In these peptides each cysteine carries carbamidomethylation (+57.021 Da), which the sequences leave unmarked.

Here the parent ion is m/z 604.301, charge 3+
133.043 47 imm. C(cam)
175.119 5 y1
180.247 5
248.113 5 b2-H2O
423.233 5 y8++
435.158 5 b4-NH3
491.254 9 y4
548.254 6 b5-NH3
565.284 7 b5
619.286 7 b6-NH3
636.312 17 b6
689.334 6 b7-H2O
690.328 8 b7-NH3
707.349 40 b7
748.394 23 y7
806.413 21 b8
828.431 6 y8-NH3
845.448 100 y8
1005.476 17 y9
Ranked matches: {"QHDALAAVCPGTVNTTR": "99%"}
PTMs: only the fixed ones | Calculated monoisotopic mass: 1809.8792 Da | Intensity explained: 99% | Backbone bonds with an ion: 8 of 16 | Residues whose order the peaks leave open: Q1-L5, G11-V13, N14-T16

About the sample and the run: Source organism: Microbacterium sp. Proteins separated briefly by SDS-PAGE, excised as polyacrylamide bands, trypsin-digested; peptides analysed by nanoLC-MS/MS on a Q Exactive HF with a 180-min gradient. Experimental condition: strain: Viu2A. Peptides were generated by digestion with trypsin. Mass spectrometer used: Q Exactive HF.